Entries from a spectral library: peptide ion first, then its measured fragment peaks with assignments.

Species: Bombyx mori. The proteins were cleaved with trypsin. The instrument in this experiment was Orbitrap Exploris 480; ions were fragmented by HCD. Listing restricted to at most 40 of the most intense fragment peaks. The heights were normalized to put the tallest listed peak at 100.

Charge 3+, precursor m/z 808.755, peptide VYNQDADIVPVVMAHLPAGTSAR
mass=169.135;height=10 (int(VP-CO))
mass=175.120;height=27 (y1)
mass=197.130;height=19 (int(VP))
mass=201.125;height=9 (int(DI-CO))
mass=226.083;height=12
mass=229.119;height=9 (int(DI))
mass=235.146;height=46 (a2)
mass=243.110;height=21 (int(NQ))
mass=263.141;height=24 (b2)
mass=270.111;height=7
mass=278.115;height=13 (int(YN))
mass=296.199;height=18 (int(VPV))
mass=300.158;height=10 (int(ADI))
mass=302.100;height=18 (int(DAD))
mass=341.109;height=7
mass=358.138;height=10 (int(NQD))
mass=377.187;height=8 (b3)
mass=387.190;height=6
mass=412.150;height=6
mass=415.186;height=14 (int(DADI))
mass=430.159;height=7 (int(QDAD))
mass=498.290;height=7
mass=544.205;height=7
mass=605.826;height=8 (y12²⁺)
mass=635.337;height=13 (int(PVVMAH))
mass=659.352;height=88 (y7)
mass=669.831;height=28
mass=703.887;height=57 (y14²⁺)
mass=748.427;height=13
mass=753.423;height=13 (y15²⁺)
mass=772.440;height=26 (y8)
mass=800.362;height=6
mass=909.499;height=33 (y9)
mass=980.535;height=23 (y10)
mass=1087.609;height=9
mass=1111.577;height=28 (y11)
mass=1210.644;height=16 (y12)
mass=1309.728;height=6
mass=1406.769;height=100 (y14)
mass=1505.839;height=8 (y15)
Assignment confidence: 0.99